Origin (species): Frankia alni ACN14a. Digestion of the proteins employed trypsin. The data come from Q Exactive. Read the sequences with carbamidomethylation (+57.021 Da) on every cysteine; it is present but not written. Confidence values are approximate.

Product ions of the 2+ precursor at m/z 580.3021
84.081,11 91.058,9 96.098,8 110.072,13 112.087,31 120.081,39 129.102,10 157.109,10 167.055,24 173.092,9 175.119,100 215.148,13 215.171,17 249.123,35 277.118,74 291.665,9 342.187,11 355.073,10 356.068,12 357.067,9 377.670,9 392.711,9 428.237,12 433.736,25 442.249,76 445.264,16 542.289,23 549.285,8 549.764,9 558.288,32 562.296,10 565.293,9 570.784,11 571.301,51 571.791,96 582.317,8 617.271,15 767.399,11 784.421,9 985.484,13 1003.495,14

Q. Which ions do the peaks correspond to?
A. 110.07 [H immonium], 112.09 [R-NH3 immonium], 120.08 [F immonium], 157.11 [y1-H2O], 175.12 [y1], 249.12 [a2], 277.12 [b2], 291.67 [y5 2+], 342.19 [y6 2+], 392.71 [y7 2+], 428.24 [y4-NH3], 433.74 [y8-NH3 2+], 442.25 [y8 2+], 445.26 [y4], 565.29 [y5-NH3], 571.30 [p-H2O 2+], 571.79 [p-NH3 2+], 582.32 [y5], 767.40 [y7-NH3], 784.42 [y7], 985.48 [b9]

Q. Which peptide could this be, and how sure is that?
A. FEVTTHGGRR
Probability: 99%
Also possible: none

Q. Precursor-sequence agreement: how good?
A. Calculation gives m/z 580.3020, hence an error of +0.2 ppm.

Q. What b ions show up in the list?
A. b2 and b9.

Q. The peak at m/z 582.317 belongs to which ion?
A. The ion at m/z 582.317 is y5, corresponding to the last 5 residues (HGGRR), charge 1+.

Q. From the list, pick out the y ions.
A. y1, y4, y5, y6, y7 and y8.